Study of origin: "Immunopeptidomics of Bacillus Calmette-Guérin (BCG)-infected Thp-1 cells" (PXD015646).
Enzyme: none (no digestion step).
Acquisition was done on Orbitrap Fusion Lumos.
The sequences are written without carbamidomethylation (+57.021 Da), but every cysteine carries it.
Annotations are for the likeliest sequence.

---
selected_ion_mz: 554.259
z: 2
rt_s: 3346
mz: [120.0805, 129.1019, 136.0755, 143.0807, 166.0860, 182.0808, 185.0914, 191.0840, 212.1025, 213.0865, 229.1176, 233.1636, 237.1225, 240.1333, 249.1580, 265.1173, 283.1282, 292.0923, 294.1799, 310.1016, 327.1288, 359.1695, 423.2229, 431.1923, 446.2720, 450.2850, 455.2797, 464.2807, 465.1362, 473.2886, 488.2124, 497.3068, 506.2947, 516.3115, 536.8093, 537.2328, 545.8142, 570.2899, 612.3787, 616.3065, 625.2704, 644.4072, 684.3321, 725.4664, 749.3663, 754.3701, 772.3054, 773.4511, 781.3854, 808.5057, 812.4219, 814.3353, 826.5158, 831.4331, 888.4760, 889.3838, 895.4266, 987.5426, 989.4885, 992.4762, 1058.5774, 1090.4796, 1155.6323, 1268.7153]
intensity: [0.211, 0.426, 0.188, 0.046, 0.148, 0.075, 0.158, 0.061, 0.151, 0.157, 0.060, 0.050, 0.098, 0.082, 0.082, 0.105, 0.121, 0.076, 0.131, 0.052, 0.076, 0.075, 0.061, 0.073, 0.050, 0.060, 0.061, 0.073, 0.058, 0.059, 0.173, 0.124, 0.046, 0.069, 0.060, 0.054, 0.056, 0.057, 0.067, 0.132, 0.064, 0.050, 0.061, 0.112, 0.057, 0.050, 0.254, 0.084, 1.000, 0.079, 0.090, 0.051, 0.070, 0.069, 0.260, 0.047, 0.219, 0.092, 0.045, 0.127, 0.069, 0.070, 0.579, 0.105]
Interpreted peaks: y1 +F (166.0860); y2 +K (294.1799); y3 +E (423.2229); y4 +F (570.2899); y5 +N (684.3321); y6 +P (781.3854); y7 +N (895.4266); y8 +P (992.4762); b2 +DP (213.0865); b3 +N (327.1288); b7 (814.3353); b3-NH3 (310.1016); a2 (185.0914); internal PNF (359.1695); internal PNFE (488.2124); internal PNFEK (616.3065); immonium F (120.0805)
Shortlist:
* DPNPNFEKF 99%
Modifications: none
Elemental formula: C51H70N12O16
Theoretical neutral mass: 1106.5033 Da
Intensity explained: 38%
Cleavages seen: 8 of 8
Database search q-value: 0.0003
Source protein: Thiol S-methyltransferase TMT1A (TMT1A, Q9H8H3)
Neutral mass: 1106.503 Da
Residues the ladder does not order: none